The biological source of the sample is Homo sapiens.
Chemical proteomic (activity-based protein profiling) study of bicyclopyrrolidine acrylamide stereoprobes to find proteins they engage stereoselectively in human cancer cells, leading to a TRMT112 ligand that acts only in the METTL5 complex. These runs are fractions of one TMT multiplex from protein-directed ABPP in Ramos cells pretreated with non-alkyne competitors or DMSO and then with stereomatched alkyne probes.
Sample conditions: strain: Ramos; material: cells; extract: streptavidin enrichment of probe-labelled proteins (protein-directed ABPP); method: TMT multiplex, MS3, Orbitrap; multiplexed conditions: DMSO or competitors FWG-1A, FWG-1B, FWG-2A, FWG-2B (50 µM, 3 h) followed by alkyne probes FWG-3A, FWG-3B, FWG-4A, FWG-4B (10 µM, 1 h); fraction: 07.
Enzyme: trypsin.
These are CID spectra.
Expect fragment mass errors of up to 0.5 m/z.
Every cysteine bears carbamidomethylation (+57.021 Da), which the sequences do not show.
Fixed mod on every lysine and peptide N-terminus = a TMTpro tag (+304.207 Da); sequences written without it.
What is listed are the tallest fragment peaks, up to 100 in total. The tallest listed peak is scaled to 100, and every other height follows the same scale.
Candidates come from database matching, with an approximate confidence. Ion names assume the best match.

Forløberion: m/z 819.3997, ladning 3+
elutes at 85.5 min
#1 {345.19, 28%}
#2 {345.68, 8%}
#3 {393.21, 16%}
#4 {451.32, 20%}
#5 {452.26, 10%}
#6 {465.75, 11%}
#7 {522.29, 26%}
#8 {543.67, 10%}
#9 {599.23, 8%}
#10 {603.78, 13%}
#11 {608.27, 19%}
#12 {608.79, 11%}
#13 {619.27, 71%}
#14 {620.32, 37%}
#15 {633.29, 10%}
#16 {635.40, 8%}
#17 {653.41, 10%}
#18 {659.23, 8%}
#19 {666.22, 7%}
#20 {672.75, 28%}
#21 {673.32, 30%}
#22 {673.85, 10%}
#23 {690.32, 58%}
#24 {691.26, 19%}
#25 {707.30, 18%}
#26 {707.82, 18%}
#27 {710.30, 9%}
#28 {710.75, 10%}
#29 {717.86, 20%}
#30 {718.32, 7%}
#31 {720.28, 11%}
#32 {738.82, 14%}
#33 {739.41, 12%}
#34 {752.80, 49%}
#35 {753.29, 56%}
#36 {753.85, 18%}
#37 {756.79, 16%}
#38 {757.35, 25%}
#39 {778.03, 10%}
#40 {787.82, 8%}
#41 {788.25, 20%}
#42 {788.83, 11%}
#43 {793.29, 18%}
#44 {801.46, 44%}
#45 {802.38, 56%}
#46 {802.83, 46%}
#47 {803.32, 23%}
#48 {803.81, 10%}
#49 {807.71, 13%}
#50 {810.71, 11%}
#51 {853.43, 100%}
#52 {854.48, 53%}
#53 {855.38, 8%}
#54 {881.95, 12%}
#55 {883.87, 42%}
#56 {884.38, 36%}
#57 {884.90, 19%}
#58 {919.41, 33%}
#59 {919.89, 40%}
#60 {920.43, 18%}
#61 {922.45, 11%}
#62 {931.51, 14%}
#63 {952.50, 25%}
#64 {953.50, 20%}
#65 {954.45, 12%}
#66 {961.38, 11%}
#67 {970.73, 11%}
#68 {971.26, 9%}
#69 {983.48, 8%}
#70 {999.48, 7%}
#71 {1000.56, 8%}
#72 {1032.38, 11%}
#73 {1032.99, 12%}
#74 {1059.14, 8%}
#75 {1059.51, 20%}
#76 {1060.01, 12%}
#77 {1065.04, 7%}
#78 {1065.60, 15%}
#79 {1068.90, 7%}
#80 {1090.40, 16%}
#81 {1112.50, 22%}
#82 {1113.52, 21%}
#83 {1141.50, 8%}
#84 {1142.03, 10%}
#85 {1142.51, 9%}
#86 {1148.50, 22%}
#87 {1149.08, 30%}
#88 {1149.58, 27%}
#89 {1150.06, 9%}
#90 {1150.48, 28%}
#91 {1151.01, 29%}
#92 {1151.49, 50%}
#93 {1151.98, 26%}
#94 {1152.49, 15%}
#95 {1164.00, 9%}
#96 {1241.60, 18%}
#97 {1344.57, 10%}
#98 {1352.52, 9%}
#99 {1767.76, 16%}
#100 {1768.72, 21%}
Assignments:
y3+ +AFR	393.21
y4+ +E	522.29
y5+ +P	619.27
y6+ +A	690.32
y7+ +Y	853.43
y8+ +V	952.50
y9+ +C	1112.50
y10+ +E	1241.60
y14+	1767.76
b3++ +RLD	345.19
b5+ +YF	999.48
b7++ +SE	608.27
b8+ +E	1344.57
b8++	673.32
b9++ +C	753.29
b10++ +V	802.38
b11++ +Y	883.87
b12++ +A	919.89
b14++ +PE	1032.99
b16++ +AF	1142.03
b15-H2O++	1059.14
y5+ M+1	620.32
y6+ M+1	691.26
y7+ M+1	854.48
y14+ M+1	1768.72
Call: RLDYFSEECVYAPEAFR
Est. probability: 99%
PTMs: only the fixed ones
Cleavages seen: 11 of 16
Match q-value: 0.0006
Protein's organism: Homo sapiens
Residues the ladder does not order: R1-D3, Y4-F5, S6-E7, A15-F16